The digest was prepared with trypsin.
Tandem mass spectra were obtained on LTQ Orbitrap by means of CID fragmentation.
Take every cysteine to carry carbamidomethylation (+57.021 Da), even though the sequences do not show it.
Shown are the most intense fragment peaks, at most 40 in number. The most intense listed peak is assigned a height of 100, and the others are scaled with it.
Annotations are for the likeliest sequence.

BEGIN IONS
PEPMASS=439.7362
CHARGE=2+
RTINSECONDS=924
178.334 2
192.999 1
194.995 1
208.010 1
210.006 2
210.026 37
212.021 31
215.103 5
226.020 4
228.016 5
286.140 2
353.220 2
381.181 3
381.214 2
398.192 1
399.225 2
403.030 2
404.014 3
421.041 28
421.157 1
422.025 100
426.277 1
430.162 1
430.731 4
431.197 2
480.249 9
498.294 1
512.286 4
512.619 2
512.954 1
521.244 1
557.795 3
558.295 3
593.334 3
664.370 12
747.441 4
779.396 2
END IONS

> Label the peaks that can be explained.
- b2, 215.103
- b3, 286.140
- y3, 381.181
- b4-H2O, 381.214
- b4, 399.225
- parent-H2O^2+, 430.731
- y4, 480.249
- b5, 498.294
- y5, 593.334
- y6, 664.370
- y7, 779.396

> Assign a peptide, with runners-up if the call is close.
VDALVM(+15.99)SK (99%)

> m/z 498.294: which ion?
m/z: 498.294 | Ion: b5 | Description: the first 5 residues (VDALV), charge 1+